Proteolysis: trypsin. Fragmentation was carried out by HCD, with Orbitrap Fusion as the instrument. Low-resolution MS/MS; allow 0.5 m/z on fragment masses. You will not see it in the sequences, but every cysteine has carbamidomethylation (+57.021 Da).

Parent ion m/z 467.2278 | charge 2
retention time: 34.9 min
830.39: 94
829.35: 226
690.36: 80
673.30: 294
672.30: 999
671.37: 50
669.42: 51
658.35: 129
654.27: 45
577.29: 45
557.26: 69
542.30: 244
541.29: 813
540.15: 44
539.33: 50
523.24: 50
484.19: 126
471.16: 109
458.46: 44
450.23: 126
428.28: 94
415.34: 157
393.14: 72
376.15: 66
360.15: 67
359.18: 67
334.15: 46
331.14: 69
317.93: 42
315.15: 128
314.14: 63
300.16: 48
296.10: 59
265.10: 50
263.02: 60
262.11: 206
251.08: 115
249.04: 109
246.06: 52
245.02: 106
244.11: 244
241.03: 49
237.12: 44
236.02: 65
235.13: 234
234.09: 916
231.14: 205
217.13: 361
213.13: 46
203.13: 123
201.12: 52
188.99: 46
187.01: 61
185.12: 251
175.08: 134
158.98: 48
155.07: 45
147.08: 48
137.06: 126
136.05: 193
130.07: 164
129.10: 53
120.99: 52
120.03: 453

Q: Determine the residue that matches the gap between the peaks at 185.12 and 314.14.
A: The observed gap, 129.02, agrees with the residue mass of glutamate (E), 129.04.

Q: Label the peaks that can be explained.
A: {"185.12": "y1 +R[Label:13C(6)15N(4)]", "314.14": "y2 +E", "484.19": "y4 +GI", "541.29": "y5 +G", "672.30": "y6 +M", "262.11": "b2 +NF", "393.14": "b3 +M", "450.23": "b4 +G", "296.10": "y2-H2O", "523.24": "y5-H2O", "654.27": "y6-H2O", "244.11": "b2-H2O", "376.15": "b3-NH3", "234.09": "a2", "120.03": "Imm-F", "542.30": "y5 13C", "673.30": "y6 13C"}

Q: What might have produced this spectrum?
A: {"NFMGGIER[Label:13C(6)15N(4)]": "very strong, 99%"}

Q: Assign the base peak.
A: That's y6 at m/z 672.30, in other words the last 6 residues (MGGIER), charge 1+.

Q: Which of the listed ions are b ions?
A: b2, b3 and b4.

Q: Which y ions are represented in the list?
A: y1, y2, y4, y5 and y6.

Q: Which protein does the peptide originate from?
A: Eukaryotic translation initiation factor 5 (TIF5, P38431), residues 323 to 330.